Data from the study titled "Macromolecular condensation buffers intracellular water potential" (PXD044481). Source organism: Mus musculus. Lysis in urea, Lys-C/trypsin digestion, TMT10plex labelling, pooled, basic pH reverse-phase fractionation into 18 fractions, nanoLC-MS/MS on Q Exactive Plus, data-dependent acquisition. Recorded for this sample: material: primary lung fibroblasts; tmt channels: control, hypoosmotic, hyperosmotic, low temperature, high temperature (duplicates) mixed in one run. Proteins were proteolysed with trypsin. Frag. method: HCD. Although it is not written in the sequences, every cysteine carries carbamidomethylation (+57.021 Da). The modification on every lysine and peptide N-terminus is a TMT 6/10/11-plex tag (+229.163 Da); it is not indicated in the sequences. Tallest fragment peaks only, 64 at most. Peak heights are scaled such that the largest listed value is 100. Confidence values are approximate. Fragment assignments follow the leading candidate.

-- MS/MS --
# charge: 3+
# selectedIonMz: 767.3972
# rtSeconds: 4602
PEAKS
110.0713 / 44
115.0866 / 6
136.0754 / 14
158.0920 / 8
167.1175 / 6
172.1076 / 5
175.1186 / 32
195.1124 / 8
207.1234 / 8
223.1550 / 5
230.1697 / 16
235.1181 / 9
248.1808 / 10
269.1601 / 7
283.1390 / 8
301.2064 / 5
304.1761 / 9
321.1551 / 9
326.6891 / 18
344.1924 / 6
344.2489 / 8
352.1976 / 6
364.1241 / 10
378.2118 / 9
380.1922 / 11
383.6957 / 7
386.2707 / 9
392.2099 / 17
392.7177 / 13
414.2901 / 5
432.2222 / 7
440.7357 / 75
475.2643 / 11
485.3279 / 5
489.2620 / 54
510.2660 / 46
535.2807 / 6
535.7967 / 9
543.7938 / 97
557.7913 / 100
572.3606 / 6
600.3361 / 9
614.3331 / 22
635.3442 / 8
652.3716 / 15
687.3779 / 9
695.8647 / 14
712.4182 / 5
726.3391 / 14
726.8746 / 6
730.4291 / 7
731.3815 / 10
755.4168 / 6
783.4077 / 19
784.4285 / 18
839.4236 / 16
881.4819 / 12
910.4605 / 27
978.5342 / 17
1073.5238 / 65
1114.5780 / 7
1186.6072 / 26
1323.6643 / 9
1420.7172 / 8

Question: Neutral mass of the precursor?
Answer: 2299.170 Da, which is the difference m/z − 1.00728 multiplied by 3.

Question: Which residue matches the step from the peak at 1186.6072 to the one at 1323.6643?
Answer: With a residue mass of 137.0589, histidine (H) matches the gap of 137.0571.

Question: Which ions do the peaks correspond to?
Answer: 110.0713: immonium H | 136.0754: immonium Y | 158.0920: y1-NH3 | 167.1175: int(PP-CO) | 175.1186: y1 | 195.1124: int(PP) | 207.1234: int(PH-CO) | 230.1697: cleaved tag | 235.1181: int(PH) | 321.1551: y2-NH3 | 326.6891: b3^2 | 383.6957: b4-NH3^2 | 386.2707: b1 | 392.2099: b4^2 | 432.2222: b5-NH3^2 | 440.7357: b5^2 | 489.2620: b6^2 | 510.2660: y4 | 557.7913: b7^2 | 614.3331: b8^2 | 635.3442: b3-NH3 | 652.3716: b3 | 695.8647: b9^2 | 726.3391: y6 | 731.3815: b10^2 | 755.4168: a4 | 783.4077: b4 | 839.4236: y7 | 910.4605: y8 | 1073.5238: y9 | 1114.5780: b7 | 1186.6072: y10 | 1323.6643: y11 | 1420.7172: y12

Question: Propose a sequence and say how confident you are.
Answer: RHEMPPHIYAITDTAYR (very high)

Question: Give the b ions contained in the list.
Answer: b1, b3, b4, b5, b6, b7, b8, b9 and b10.

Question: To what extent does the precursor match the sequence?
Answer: m/z calculated: 767.3984. Resulting error: -1.6 ppm.

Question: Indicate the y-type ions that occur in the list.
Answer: y1, y4, y6, y7, y8, y9, y10, y11 and y12.